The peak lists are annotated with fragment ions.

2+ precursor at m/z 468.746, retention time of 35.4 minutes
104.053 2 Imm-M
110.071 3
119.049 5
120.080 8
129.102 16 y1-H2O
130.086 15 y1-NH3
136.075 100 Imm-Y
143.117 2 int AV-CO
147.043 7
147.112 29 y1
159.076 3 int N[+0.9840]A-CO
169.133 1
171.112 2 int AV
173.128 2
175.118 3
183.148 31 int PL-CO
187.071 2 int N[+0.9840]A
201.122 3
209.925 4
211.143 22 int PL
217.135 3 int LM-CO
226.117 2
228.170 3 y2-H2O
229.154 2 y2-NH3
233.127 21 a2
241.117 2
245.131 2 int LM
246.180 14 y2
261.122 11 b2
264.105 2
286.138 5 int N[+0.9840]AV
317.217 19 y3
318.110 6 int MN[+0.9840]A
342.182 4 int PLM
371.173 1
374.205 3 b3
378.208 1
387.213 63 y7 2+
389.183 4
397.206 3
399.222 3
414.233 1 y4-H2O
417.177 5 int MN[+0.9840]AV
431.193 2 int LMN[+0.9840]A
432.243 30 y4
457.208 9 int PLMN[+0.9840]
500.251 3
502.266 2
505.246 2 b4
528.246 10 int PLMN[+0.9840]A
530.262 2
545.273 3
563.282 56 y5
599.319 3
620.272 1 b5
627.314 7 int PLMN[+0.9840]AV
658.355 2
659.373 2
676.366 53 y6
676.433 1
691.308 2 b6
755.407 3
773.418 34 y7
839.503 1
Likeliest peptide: YPLMN[+0.9840]AVK
Probability: 99%
Chemical formula: C43H69N9O12S | Explained intensity: 89% | Bond coverage: 7 of 7 | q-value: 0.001 | Observed mass: 935.477 Da

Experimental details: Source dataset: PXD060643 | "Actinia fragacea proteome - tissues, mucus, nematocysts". The origin of the sample is Actinia fragacea. Sample details: extract: SDT buffer protein extract, trypsin digest. Protein cleavage by trypsin. Fragmentation by HCD; spectra measured on Q Exactive HF.